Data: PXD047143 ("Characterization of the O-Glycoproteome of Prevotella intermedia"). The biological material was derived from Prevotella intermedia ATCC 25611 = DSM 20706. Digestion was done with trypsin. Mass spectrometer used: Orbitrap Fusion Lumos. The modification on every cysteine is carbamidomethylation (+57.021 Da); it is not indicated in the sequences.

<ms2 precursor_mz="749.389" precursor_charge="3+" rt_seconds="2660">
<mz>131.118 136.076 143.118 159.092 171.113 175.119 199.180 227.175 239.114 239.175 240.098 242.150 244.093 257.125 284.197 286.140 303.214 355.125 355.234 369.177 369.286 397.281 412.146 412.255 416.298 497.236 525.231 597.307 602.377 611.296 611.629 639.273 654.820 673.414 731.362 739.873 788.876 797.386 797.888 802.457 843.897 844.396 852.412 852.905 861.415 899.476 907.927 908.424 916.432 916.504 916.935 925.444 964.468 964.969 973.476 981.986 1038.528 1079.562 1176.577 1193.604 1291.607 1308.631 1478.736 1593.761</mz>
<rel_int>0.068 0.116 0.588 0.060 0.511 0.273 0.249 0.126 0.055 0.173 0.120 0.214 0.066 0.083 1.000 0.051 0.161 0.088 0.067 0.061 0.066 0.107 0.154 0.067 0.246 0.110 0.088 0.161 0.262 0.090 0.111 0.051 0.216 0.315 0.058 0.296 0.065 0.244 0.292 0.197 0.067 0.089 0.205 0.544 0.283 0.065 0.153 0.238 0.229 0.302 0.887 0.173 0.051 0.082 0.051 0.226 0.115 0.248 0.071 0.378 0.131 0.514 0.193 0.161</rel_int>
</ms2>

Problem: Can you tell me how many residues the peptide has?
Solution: Peptide length = 19 residues.

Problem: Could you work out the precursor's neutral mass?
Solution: Take the m/z, subtract 1.00728, multiply what remains by 3, and you get 2245.145 Da.

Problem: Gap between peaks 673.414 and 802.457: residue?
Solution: Peak-to-peak difference 129.043; matches glutamate (E), residue mass 129.043.

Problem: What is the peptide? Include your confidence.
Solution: {"GILLQQDGIDNYNEAWLKR": 0.99}

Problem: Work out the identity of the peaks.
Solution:
136.076 imm(Y)
143.118 a2
159.092 imm(W)
171.113 b2
175.119 y1
199.180 IL-CO internal
227.175 IL internal
242.150 LQ internal
244.093 QD internal
257.125 QQ internal
284.197 b3
286.140 DGI internal
303.214 y2
355.234 LLQ internal
369.286 a4
397.281 b4
416.298 y3
597.307 y9²⁺
602.377 y4
654.820 y10²⁺
673.414 y5
731.362 y12-NH3²⁺
739.873 y12²⁺
788.876 y13-NH3²⁺
797.386 y13²⁺
797.888 y13²⁺ iso1
802.457 y6
852.412 y14-H2O²⁺
852.905 y14-NH3²⁺
861.415 y14²⁺
899.476 y7-NH3
916.432 y15-H2O²⁺
916.504 y7
916.935 y15-NH3²⁺
925.444 y15²⁺
973.476 y16-NH3²⁺
981.986 y16²⁺
1038.528 y17²⁺
1079.562 y8
1176.577 y9-NH3
1193.604 y9
1291.607 y10-NH3
1308.631 y10
1478.736 y12
1593.761 y13

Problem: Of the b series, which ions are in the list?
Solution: b2, b3 and b4.